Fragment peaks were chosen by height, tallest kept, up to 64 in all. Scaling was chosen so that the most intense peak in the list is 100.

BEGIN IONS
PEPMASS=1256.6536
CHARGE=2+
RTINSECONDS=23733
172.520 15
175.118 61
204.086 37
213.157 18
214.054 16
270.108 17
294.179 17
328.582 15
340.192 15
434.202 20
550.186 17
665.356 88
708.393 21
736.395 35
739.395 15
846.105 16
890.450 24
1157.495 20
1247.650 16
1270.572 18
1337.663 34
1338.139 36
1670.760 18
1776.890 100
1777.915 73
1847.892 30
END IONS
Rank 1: LVVSHEAPITSGFGAEIASTIQER [toss-up]
Observed mass: 2511.293 Da
Peak identities: y17 = 1776.89 | b6 = 665.36 | y1 = 175.12 | b7 = 736.40 | b18++ = 890.45 | a7 = 708.39 | b2 = 213.16 | p-H2O++ = 1247.65

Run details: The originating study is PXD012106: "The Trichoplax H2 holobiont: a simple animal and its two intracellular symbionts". Species of origin: Trichoplax sp. H2. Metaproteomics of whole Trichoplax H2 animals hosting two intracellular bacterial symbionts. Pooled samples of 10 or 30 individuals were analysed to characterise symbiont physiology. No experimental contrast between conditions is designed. Sample conditions: material: whole animals. Digestion enzyme: trypsin. Mass spectrometer Q Exactive, fragmentation HCD.